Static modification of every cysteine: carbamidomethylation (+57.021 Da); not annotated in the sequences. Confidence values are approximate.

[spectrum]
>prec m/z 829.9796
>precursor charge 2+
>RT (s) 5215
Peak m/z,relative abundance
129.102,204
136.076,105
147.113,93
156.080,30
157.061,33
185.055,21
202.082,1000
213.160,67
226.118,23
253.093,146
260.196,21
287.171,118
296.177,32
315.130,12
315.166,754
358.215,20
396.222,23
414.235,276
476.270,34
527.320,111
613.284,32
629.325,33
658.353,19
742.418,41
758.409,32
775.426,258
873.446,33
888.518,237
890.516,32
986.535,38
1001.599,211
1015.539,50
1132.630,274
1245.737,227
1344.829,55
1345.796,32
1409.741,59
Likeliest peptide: SNIVIMLIGNKTDLK (confidence 0.99)
Mass error: +0.6 ppm | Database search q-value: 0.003 | Observed mass: 1657.945 Da | Peptide ends: one end was not made by the enzyme
Fragment assignments: 129.102 = y1-H2O | 147.113 = y1 | 185.055 = b2-NH3 | 202.082 = b2 | 213.160 = IV internal | 260.196 = y2 | 287.171 = a3 | 315.166 = b3 | 358.215 = IML internal | 396.222 = b4-H2O | 414.235 = b4 | 476.270 = y4 | 527.320 = b5 | 658.353 = b6 | 758.409 = y7-NH3 | 775.426 = y7 | 888.518 = y8 | 1001.599 = y9 | 1132.630 = y10 | 1245.737 = y11

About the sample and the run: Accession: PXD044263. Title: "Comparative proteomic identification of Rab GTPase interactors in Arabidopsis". Derived from Arabidopsis thaliana. For digestion, trypsin was used. Instrument for these spectra: Q Exactive.